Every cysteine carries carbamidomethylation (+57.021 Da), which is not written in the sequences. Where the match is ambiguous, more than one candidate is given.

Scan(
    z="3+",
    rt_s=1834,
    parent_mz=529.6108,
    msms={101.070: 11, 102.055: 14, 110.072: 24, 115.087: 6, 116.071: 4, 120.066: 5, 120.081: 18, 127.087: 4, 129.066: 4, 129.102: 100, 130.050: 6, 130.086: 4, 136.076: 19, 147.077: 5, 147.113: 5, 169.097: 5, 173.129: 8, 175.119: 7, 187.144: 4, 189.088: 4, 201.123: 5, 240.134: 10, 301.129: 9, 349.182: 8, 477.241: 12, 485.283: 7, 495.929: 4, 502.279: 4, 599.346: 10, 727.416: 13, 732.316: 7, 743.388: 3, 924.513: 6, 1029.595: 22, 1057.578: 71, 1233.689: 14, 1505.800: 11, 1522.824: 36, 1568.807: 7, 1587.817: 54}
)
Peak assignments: 101.070 = immonium Q, 102.055 = a1, 120.066 = y1, 130.050 = b1, 136.076 = immonium Y, 189.088 = y2-H2O, 599.346 = b5, 727.416 = b6, 732.316 = y6, 924.513 = b8-H2O, 1233.689 = b10
Top candidate: [Acetyl]-SIRVTQKSYKM[Oxidation]ST
Confidence: confident, 99%
Modified residues: acetylation on the N-terminus and oxidation on M11; Monoisotopic mass: 1585.8134 Da; Share of listed intensity explained: 19%; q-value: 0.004; Species: Mus musculus

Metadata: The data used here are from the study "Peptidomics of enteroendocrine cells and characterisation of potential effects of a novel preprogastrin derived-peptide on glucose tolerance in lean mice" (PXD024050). The biological source of the sample is Mus musculus. The peptides were measured without protease digestion. The measurements were made on Q Exactive.